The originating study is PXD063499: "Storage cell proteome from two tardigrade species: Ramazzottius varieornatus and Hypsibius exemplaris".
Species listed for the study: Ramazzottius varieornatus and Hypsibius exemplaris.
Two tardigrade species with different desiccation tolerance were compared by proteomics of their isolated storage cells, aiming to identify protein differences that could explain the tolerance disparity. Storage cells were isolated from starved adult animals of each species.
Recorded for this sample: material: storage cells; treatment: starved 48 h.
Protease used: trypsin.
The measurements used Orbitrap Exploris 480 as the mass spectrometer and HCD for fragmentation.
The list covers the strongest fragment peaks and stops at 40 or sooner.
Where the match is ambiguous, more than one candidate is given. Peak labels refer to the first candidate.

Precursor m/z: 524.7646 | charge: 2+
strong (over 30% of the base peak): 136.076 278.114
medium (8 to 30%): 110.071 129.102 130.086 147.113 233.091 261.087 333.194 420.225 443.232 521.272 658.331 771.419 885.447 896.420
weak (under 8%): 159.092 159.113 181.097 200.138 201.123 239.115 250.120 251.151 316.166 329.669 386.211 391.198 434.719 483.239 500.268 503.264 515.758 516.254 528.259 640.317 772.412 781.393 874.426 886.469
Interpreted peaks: 147.113 y1 +K | 333.194 y2 +W | 420.225 y3 +S | 521.272 y4 +T | 658.331 y5 +H | 329.669 y5++ | 771.419 y6 +L | 386.211 y6++ | 443.232 y7++ +N | 278.114 b2 +YN | 391.198 b3 +L | 528.259 b4 +H | 129.102 y1-H2O | 130.086 y1-NH3 | 316.166 y2-NH3 | 503.264 y4-H2O | 640.317 y5-H2O | 434.719 y7-NH3++ | 261.087 b2-NH3 | 250.120 a2 | 515.758 p-H2O++ | 516.254 p-NH3++ | 239.115 int. HT | 251.151 int. LH | 110.071 Imm-H | 136.076 Imm-Y | 159.092 Imm-W
Candidates, best first:
- YNLHTSWK [99%]
PTMs: none
Formula: C49H69N13O13
Precursor error: +0.8 ppm
Matched intensity: 83%
Bond coverage: 7 of 7
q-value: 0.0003
Protein: Lysosome-associated membrane glycoprotein 5 (RvY_07847, A0A1D1VBY7)
Protein positions: 567-574
Measured neutral mass: 1047.515 Da
Stretches of unproven order: none